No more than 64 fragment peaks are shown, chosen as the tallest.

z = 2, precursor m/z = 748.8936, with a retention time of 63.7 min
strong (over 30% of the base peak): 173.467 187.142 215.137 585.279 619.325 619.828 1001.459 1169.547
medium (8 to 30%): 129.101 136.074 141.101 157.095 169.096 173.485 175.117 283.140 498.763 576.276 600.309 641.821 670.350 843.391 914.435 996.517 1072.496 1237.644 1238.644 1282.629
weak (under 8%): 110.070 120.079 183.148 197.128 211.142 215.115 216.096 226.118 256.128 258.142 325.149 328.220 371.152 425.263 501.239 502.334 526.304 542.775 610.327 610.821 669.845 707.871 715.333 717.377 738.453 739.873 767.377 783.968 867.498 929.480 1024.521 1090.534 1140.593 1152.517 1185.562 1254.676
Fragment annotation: 1169.547: y10, 215.137: b2, 187.142: a2, 585.279: y10++, 1001.459: y8, 1072.496: y9, 136.074: Imm-Y, 175.117: y1, 843.391: y6, 996.517: b10, 169.096: int. PA, 914.435: y7, 1282.629: y11, 141.101: int. PA-CO, 641.821: y11++, 576.276: y10-H2O++, 600.309: y4, 328.220: b3, 715.333: y5, 211.142: int. LP, 501.239: y3, 256.128: int. PAS, 1152.517: y10-NH3, 183.148: int. LP-CO, 739.873: precursor-H2O++, 197.128: b2-H2O
Best candidate: TILPASAQDVYYR [very high]
Mods: none; Precursor mass error: +3.7 ppm; Explained intensity: 56%; Bond coverage: 10 of 12; Protein: Dolichyl-diphosphooligosaccharide--protein glycosyltransferase subunit 1 (ROHU_012195, A0A498NHG3); Order not fixed by the main ion series: T1-I2

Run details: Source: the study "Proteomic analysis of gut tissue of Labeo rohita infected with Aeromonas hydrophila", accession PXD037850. Source species: Labeo rohita. Recorded for this sample: material: intestine tissue; treatment: vehicle (PBS injection); time: 48 hours post infection. The peptides come from proteins digested with trypsin. Spectra were recorded on Orbitrap Fusion using HCD fragmentation.